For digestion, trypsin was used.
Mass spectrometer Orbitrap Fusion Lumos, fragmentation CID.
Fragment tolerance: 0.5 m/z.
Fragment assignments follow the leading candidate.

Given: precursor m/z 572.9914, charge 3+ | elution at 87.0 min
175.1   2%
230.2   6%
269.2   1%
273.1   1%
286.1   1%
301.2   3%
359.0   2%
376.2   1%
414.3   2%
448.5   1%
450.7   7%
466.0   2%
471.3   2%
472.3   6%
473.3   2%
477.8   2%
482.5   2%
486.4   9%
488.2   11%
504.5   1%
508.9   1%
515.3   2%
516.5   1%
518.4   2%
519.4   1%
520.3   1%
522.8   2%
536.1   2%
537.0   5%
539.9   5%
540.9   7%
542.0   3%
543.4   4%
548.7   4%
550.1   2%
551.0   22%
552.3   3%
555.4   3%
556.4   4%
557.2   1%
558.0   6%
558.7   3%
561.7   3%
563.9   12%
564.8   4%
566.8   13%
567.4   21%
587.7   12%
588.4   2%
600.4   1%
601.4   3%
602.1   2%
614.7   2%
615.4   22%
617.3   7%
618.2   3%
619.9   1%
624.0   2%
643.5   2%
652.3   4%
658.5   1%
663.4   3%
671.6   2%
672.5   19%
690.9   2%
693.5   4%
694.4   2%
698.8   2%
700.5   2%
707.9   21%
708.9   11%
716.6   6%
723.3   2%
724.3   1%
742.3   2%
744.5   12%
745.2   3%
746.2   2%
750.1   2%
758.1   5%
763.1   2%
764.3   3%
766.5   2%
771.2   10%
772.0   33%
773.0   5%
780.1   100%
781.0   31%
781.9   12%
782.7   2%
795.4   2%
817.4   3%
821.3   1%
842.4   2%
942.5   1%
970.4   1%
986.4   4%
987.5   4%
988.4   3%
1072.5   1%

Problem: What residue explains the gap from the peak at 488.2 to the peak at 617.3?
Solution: Gap 129.1: glutamate (E), residue mass 129.0.

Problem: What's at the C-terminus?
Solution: That is arginine (R).

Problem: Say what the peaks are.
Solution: 488.2 [y4]; 617.3 [y5]; 817.4 [y7]; 587.7 [y8++]; 301.2 [b1]; 543.4 [b3]; 486.4 [b5++]; 551.0 [b6++]; 615.4 [b7++]; 672.5 [b8++]; 707.9 [b9++]; 772.0 [b10++]; 515.3 [a3]; 567.4 [parent-H2O+++]; 618.2 [y5 M+1]

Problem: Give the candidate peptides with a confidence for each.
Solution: [+229.1629]-ALEK[+229.1629]AEENAQR [confident]

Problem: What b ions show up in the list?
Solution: b1, b3, b5, b6, b7, b8, b9 and b10.

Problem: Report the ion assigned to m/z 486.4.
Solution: The signal at m/z 486.4 corresponds to b5++, namely the first 5 residues (ALEKA), charge 2+.